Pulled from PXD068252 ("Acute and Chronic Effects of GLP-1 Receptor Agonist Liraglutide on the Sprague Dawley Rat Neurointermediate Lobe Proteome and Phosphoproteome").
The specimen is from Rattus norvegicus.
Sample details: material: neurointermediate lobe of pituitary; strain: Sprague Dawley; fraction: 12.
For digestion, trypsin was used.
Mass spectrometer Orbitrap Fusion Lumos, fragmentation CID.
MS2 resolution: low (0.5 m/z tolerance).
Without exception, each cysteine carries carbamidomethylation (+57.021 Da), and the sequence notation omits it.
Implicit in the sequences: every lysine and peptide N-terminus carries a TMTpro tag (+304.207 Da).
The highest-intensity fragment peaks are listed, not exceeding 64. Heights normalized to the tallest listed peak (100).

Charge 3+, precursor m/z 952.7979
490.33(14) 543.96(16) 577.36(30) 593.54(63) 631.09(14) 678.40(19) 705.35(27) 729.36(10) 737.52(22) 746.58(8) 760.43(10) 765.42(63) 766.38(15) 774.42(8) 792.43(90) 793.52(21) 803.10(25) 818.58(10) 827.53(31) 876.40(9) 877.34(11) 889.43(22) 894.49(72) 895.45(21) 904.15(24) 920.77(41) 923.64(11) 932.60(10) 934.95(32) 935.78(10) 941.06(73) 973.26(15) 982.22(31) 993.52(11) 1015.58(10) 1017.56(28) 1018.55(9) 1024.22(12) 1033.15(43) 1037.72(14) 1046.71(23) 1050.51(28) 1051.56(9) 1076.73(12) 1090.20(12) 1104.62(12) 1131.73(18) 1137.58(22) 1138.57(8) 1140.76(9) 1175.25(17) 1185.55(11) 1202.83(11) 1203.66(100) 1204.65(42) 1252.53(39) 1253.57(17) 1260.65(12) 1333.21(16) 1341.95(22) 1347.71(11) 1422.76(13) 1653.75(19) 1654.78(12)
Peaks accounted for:
ion	m/z
y4	490.33
y5 or b3	577.36
y6	678.40
b4	705.35
b13-H2O++	737.52
b13++ or y15-H2O++	746.58
y7	765.42
y7 isotope	766.38
b5-H2O	774.42
b5	792.43
b5 isotope	793.52
b14++	803.10
y17-H2O++	818.58
y17++	827.53
y8-H2O	876.40
y18++ or y8-NH3	877.34
b6	889.43
y8	894.49
y8 isotope	895.45
b16++	904.15
y19++	920.77
b17-H2O++	923.64
b17++	932.60
b18-H2O++	973.26
b18++	982.22
y9	993.52
b7	1017.56
b7 isotope	1018.55
y21++	1033.15
b19-H2O++	1037.72
b19++	1046.71
y10	1050.51
y10 isotope	1051.56
y22++	1076.73
b20++	1090.20
b8	1104.62
b21-H2O++ or y23-H2O++	1131.73
y11	1137.58
y11 isotope	1138.57
y23++ or b21++	1140.76
b22-H2O++	1175.25
b9-H2O	1185.55
b9	1203.66
b9 isotope	1204.65
y12	1252.53
y12 isotope	1253.57
b10	1260.65
b25++	1341.95
b11	1347.71
y14	1422.76
y17	1653.75
y17 isotope	1654.78
Matches:
1. SANQSPQSVGSSGIDSGVESTSDSLR - almost certain, 99%
Modified residues: only the fixed ones; Elemental formula: C108[13C]7H191N33[15N]2O49; Explained intensity: 82%; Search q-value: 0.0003; Protein match: phosphatidate phosphatase (Lpin1, A6HAS6); Protein's organism: Rattus norvegicus; Order not fixed by the main ion series: S1-Q4, G13-I14, T21-S22, D23-L25